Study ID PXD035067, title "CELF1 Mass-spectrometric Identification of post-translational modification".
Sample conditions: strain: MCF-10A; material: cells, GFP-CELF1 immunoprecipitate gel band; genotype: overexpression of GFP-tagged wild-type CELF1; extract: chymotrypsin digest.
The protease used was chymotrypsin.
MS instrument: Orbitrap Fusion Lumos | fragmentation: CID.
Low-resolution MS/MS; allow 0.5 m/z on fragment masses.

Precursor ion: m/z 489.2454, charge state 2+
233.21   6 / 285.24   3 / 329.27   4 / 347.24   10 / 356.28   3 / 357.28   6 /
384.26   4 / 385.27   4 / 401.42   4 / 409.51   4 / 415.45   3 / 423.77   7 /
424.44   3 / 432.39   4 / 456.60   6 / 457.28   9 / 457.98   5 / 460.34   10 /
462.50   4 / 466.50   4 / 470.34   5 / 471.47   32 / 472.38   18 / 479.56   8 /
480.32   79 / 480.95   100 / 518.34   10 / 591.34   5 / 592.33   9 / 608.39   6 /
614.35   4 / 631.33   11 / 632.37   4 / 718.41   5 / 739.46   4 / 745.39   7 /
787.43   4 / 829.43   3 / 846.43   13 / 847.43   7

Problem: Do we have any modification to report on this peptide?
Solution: None to report.

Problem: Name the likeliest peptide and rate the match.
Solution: TASSGNLNTL, high, 99%

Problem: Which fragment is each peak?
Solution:
233.21  y_2
347.24  y_3 or b_4
460.34  y_4
480.32  precursor-H2O 2+
518.34  b_6
631.33  b_7 or y_6
718.41  y_7
745.39  b_8
787.43  y_8-H2O
829.43  b_9-NH3
846.43  b_9
847.43  b_9 13C